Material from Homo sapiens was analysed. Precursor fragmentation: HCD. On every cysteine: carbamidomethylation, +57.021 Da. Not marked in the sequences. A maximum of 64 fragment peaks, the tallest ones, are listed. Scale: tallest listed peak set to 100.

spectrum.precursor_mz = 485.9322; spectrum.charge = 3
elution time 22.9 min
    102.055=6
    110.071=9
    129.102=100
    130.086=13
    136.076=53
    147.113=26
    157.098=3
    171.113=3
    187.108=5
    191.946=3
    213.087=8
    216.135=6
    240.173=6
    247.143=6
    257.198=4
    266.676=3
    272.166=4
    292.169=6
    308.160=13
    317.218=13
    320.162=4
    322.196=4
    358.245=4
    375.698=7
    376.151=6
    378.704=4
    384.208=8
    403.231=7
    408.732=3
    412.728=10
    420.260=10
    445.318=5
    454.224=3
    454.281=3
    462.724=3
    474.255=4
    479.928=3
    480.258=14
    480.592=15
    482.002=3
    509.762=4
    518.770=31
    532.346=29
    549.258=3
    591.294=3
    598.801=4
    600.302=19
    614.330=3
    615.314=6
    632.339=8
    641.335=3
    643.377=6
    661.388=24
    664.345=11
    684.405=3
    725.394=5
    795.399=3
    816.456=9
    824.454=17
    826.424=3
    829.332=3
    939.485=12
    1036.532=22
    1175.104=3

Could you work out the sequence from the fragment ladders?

The precursor ion (m/z 485.9322, charge 3+) has a neutral mass of 1454.775 Da.

y fragments, read from the C-terminus, starting with one water and one proton (19.018):
y1 147.113: +128.095 = K
y3 317.218: +170.105 = a gap that may be A + V, or G + L/I (this step gives no order)
y4 445.318: +128.100 = K
y5 532.346: +87.028 = S
y6 661.388: +129.042 = E
y7 824.454: +163.066 = Y
y8 939.485: +115.031 = D
y9 1036.532: +97.047 = P
Mass difference, last y ion to MH+: 419.25 = a stretch of undetermined residues

b series from the N-terminal end, starting value H+ (1.007):
b2 257.198: +256.191 = a gap consistent with K + K
b3 420.260: +163.062 = Y
b5 632.339: +212.079 = a gap that may be D + P (this step gives no order)
b6 795.399: +163.060 = Y

Combined: <256.191>YPDYESK<170.105>K. These steps give only the mass of each gap.

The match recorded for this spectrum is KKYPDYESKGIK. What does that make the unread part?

KK weighs 256.190, for the gap of 256.191.
GI weighs 170.106, for the gap of 170.105.
The peptide's calculated mass is 1454.777 Da.

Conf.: 99%
Marked peaks: 102.055 is E immonium; 129.102 is b2 2+; 130.086 is y1-NH3; 136.076 is Y immonium; 147.113 is y1; 171.113 is GI internal; 213.087 is PD internal; 216.135 is SK internal; 240.173 is b2-NH3; 257.198 is b2; 266.676 is y5 2+; 308.160 is b5-NH3 2+; 317.218 is y3; 322.196 is y6-H2O 2+; 376.151 is YPD internal; 403.231 is b3-NH3; 412.728 is y7 2+; 420.260 is b3; 445.318 is y4; 462.724 is b7 2+; 479.928 is p-H2O 3+; 480.258 is p-NH3 3+; 480.592 is p-NH3 3+ iso1; 509.762 is y9-H2O 2+; 518.770 is y9 2+; 532.346 is y5; 591.294 is y10-H2O 2+; 598.801 is b10 2+; 600.302 is y10 2+; 614.330 is b5-H2O; 615.314 is b5-NH3; 632.339 is b5; 643.377 is y6-H2O; 661.388 is y6; 664.345 is y11 2+; 795.399 is b6; 824.454 is y7; 939.485 is y8; 1036.532 is y9